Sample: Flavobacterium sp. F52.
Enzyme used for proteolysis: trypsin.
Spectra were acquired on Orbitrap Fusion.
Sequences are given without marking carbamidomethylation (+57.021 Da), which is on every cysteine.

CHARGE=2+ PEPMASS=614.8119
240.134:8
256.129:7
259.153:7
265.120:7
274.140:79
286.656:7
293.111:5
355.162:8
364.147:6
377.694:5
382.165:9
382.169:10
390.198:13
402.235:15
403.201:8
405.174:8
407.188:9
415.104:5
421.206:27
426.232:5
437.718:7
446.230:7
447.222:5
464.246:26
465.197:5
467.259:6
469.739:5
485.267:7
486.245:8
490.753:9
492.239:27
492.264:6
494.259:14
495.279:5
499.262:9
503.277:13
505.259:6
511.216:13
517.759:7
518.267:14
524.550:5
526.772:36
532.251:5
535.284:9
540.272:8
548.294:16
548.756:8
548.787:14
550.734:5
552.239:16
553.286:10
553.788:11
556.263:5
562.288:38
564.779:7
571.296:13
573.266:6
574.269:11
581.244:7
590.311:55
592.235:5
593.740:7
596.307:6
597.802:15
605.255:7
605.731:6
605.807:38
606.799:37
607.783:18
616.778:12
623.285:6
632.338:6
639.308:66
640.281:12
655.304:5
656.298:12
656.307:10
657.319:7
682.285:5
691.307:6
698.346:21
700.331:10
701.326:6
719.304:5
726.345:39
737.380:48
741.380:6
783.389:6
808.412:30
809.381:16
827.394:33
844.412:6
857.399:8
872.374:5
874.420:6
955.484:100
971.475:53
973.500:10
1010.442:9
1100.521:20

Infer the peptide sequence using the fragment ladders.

From precursor m/z 614.8119 and charge 2+, the neutral mass comes to 1227.609 Da.

The y series is read from the C-terminus and starts from water plus a proton (19.018):
y? 274.140: +255.122 = an open gap
y? 402.235: +128.095 = K
y? 503.277: +101.042 = T
y? 590.311: +87.034 = S
y? 737.380: +147.069 = F
y? 808.412: +71.032 = A
y? 971.475: +163.063 = Y
y? 1100.521: +129.046 = E
Delta mass, final y ion to intact peptide (MH+): 128.10 = K

b ladder as read from the N-terminus, with a proton (1.007) as the base:
b? 421.206: +420.199 = an open gap
b? 492.239: +71.033 = A
b? 639.308: +147.069 = F
b? 726.345: +87.037 = S
b? 827.394: +101.049 = T
b? 955.484: +128.090 = K
Beyond the last b ion, up to the whole peptide (MH+, less water): 255.12 = an open gap

Sequence with mass gaps: KEYAFSTK{255.122}.

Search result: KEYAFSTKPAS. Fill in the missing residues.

- PAS: calculated 255.122, observed 255.122
Peptide mass: 1227.614 Da (calculated).

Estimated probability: 99%
Fragment matches: 955.484 = b8, 274.140 = y3, 639.308 = b5, 590.311 = y6, 971.475 = y9, 737.380 = y7, 726.345 = b6, 562.288 = b10++, 605.807 = precursor-H2O++, 526.772 = b9++, 827.394 = b7, 808.412 = y8, 421.206 = b3, 492.239 = b4, 464.246 = a4, 698.346 = a6, 1100.521 = y10, 809.381 = b7-H2O, 402.235 = y4, 518.267 = b9-NH3++, 503.277 = y5, 511.216 = internal EYAF, 553.788 = b10-NH3++, 553.286 = b10-H2O++, 407.188 = internal AFST, 355.162 = b6-NH3++, 403.201 = b3-H2O, 486.245 = y9++, 240.134 = b2-H2O, 485.267 = y5-H2O, 265.120 = internal EY-CO, 256.129 = y3-H2O, 286.656 = y6-H2O++, 517.759 = b9-H2O++, 364.147 = internal EYA, 469.739 = b8-NH3++, 293.111 = internal EY